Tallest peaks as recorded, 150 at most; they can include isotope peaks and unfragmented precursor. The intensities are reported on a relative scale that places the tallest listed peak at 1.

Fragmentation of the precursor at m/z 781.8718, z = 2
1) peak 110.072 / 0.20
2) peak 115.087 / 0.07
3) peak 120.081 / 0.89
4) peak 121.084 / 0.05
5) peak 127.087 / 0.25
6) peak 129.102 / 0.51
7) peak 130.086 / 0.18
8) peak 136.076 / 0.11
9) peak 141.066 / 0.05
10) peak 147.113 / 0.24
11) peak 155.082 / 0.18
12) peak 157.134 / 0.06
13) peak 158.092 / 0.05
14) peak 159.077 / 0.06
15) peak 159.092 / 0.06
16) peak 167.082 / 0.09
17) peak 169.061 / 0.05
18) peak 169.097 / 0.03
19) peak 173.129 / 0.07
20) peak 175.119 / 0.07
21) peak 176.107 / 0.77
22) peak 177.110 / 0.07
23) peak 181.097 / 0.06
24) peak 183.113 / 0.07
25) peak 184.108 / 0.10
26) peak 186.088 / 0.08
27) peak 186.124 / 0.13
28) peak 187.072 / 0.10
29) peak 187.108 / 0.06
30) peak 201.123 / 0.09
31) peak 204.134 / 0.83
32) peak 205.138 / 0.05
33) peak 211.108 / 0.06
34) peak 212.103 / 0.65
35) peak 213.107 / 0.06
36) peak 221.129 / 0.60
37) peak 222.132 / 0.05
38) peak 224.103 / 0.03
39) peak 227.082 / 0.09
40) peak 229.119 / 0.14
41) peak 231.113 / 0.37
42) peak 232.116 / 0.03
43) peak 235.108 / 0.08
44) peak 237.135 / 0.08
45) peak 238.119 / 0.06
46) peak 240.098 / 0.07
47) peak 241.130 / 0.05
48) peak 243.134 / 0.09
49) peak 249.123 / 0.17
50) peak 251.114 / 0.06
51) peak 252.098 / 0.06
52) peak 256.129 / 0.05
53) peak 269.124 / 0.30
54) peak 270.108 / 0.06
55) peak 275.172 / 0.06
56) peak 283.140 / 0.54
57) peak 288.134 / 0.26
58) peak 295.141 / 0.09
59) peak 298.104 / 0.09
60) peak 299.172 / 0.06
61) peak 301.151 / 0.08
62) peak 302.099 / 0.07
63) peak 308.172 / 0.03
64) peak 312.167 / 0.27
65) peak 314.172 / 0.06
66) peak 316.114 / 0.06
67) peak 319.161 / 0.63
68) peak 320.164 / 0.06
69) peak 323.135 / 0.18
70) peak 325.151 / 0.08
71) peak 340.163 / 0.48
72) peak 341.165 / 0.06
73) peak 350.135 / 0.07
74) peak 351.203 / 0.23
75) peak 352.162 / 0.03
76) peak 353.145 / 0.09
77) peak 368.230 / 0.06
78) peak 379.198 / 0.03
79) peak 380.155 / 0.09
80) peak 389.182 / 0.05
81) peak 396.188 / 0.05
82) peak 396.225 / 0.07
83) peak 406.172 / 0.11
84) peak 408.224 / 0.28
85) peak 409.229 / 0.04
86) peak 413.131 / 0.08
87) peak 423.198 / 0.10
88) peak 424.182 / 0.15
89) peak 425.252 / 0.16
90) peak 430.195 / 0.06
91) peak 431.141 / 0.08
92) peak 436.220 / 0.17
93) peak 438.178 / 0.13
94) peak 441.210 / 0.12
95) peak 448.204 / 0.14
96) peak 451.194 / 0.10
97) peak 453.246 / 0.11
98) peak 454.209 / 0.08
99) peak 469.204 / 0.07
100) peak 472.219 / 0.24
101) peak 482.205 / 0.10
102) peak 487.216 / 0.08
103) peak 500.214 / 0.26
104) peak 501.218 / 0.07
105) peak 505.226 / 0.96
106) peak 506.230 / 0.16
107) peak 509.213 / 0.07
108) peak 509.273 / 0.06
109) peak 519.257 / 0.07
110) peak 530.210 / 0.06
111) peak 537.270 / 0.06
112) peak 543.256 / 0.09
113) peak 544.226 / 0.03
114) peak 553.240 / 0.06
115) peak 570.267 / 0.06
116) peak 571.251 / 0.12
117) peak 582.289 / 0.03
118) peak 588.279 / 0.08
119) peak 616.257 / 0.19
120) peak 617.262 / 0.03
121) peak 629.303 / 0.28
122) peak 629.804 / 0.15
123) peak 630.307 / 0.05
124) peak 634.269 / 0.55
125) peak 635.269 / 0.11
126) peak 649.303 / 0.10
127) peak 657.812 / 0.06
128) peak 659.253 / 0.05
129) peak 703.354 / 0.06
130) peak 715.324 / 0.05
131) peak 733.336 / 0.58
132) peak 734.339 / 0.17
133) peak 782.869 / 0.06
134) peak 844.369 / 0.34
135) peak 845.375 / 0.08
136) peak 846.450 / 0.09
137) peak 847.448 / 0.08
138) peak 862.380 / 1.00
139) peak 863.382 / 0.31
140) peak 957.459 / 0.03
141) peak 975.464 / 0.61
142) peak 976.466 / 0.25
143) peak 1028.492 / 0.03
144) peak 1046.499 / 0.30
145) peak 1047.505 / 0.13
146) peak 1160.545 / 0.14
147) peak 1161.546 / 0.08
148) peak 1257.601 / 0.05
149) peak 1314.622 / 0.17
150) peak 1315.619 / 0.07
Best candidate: FTGPNAIEVEGEDGK (confidence 99%)
PTMs: none; Chemical formula: C67H103N17O26; Theoretical neutral mass: 1561.7260 Da; Precursor mass error: +1.9 ppm; Explained intensity: 72%; Cleavages seen: 13 of 14; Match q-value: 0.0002; Observed mass: 1561.729 Da; Stretches of unproven order: F1-T2
Annotated peaks:
y(1)	147.113
y(2)	204.134
y(3)	319.161
y(4)	448.204
y(5)	505.226
y(6)	634.269
y(7)	733.336
y(8)	862.380
y(9)	975.464
y(10)	1046.499
y(11)	1160.545
y(12)	1257.601
y(12) 2+	629.303
y(13)	1314.622
y(13) 2+	657.812
b(2)	249.123
b(6)	588.279
y(1)-H2O	129.102
y(1)-NH3	130.086
y(2)-H2O	186.124
y(2)-NH3	187.108
y(3)-H2O	301.151
y(4)-H2O	430.195
y(5)-H2O	487.216
y(6)-H2O	616.257
y(7)-H2O	715.324
y(8)-H2O	844.369
y(9)-H2O	957.459
y(10)-H2O	1028.492
y(13)-NH3 2+	649.303
b(2)-H2O	231.113
b(3)-H2O	288.134
b(5)-NH3	500.214
b(6)-H2O	570.267
b(6)-NH3	571.251
a(2)	221.129
internal GP-CO	127.087
internal TG-H2O	141.066
internal GP	155.082
internal NA-CO	158.092
internal TG	159.077
internal EG-H2O	169.061
internal PN-CO	184.108
internal NA	186.088
internal EG	187.072
internal EV-CO	201.123
internal EV-H2O	211.108
internal PN	212.103
internal EV	229.119
internal TGP-H2O	238.119
internal IE	243.134
internal TGP	256.129
internal GPN	269.124
internal PNA	283.140
internal EGE-H2O	298.104
internal NAI	299.172
internal GED	302.099
internal AIE	314.172
internal EGE	316.114
internal GPNA	340.163
internal PNAI	396.225
internal EGED	431.141
imm. F	120.081
imm. F isotope	121.084
y(2) isotope	205.138
internal PN isotope	213.107
a(2) isotope	222.132
b(2)-H2O isotope	232.116
y(3) isotope	320.164
internal GPNA isotope	341.165
b(5)-NH3 isotope	501.218
y(5) isotope	506.230
y(6)-H2O isotope	617.262
y(12) 2+ isotope	629.804
y(12) 2+ 2nd isotope	630.307
y(6) isotope	635.269
y(7) isotope	734.339
y(8)-H2O isotope	845.375
y(8) isotope	863.382
y(9) isotope	976.466
y(10) isotope	1047.505
y(11) isotope	1161.546
y(13) isotope	1315.619

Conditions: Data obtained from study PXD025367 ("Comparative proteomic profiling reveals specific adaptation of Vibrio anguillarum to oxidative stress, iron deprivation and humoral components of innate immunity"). The sample comes from Vibrio anguillarum. Proteolysis was carried out with trypsin. Peptides were fragmented with HCD and the spectra were recorded on Q Exactive.